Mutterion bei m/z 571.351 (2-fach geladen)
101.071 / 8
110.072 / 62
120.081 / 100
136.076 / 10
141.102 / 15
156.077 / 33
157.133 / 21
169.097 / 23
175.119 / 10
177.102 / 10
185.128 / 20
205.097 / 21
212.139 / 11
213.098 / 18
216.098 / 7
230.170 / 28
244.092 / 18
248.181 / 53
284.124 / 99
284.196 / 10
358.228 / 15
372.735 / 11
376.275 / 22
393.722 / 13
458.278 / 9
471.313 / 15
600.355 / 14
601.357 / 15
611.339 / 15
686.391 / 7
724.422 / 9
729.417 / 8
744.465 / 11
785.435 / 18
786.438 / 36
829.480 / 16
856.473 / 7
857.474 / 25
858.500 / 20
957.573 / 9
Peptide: ALVTENLILR
Posterior probability: 50%
Labelled peaks: 157.133 [a2]; 175.119 [y1]; 185.128 [b2]; 284.196 [b3]; 858.500 [y7]; 957.573 [y8]

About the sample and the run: The sample derives from Oceanidesulfovibrio marinus. Sample details: run type: fraction series; strain: CS1; material: cells. The digesting enzyme was trypsin. Measured on Q Exactive Plus (HCD).